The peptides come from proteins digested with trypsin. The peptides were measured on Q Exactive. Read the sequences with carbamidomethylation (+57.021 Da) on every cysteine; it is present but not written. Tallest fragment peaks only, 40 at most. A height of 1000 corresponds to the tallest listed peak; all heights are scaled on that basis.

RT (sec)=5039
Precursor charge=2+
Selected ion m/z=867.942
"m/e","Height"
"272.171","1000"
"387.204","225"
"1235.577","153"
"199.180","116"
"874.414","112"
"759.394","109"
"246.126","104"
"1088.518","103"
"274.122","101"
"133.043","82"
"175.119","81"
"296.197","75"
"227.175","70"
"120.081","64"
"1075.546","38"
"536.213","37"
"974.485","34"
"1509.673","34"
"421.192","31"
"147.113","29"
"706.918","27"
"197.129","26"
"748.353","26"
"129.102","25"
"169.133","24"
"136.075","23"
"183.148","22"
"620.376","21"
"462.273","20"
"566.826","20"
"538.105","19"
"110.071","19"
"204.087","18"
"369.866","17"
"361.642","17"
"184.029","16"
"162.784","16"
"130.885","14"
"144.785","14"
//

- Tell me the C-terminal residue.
  Residue: arginine (R).

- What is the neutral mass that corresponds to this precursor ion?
  That works out to 1733.869 Da: (m/z − 1.00728) × 2.

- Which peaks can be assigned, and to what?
  175.119 (y1 +R), 272.171 (y2 +P), 759.394 (y7), 874.414 (y8 +D), 1088.518 (y10 +DV), 1235.577 (y11 +F), 227.175 (b2 +II), 387.204 (b3 +C), 199.180 (a2), 246.126 (internal IC-CO), 274.122 (internal IC), 536.213 (internal CLFD), 120.081 (imm. F), 133.043 (imm. C(cam))

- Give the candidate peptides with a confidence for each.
  IICLFDVDGTLTDPR
ID confidence: 99%

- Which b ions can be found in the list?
  b2 and b3.

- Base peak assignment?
  You are looking at y2 at m/z 272.171, which corresponds to the last 2 residues (PR), charge 1+.